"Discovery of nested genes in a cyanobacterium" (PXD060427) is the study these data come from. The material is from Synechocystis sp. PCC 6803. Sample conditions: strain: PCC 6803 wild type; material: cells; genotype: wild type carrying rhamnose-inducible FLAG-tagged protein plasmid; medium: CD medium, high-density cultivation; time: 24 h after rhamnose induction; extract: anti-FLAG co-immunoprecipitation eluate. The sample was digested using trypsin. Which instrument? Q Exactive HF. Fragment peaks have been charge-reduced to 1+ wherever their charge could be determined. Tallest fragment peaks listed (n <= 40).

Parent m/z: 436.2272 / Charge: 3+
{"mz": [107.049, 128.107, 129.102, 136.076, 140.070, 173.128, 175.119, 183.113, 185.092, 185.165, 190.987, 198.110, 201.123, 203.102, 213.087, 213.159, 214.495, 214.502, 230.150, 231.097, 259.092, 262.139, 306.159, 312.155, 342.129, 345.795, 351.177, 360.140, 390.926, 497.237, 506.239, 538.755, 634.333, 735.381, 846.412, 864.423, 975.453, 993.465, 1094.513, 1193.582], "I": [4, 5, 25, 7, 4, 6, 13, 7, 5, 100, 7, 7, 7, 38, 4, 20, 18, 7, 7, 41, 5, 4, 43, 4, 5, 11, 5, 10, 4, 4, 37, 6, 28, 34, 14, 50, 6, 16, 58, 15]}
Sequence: IVTEETKAEMR
Estimated confidence: very strong
Mods: none
Molecular formula: C54H95N15O20S
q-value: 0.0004
From protein: Ketol-acid reductoisomerase (NADP(+)) (ilvC, P29107)
Position in protein: 266-276
Organism: Synechocystis sp.
Order not shown by the fragments: A8-E9
Annotation:
  173.128 VT-CO internal
  175.119 y1
  183.113 VT-H2O internal
  185.165 a2
  201.123 VT internal
  203.102 TE-CO internal
  213.087 TE-H2O internal
  213.159 b2
  230.150 TK internal
  231.097 TE internal
  259.092 EE internal
  306.159 y2
  342.129 TEE-H2O internal
  360.140 TEE internal
  497.237 y8++
  506.239 y4
  538.755 y9-H2O++
  634.333 y5
  735.381 y6
  846.412 y7-H2O
  864.423 y7
  975.453 y8-H2O
  993.465 y8
  1094.513 y9
  1193.582 y10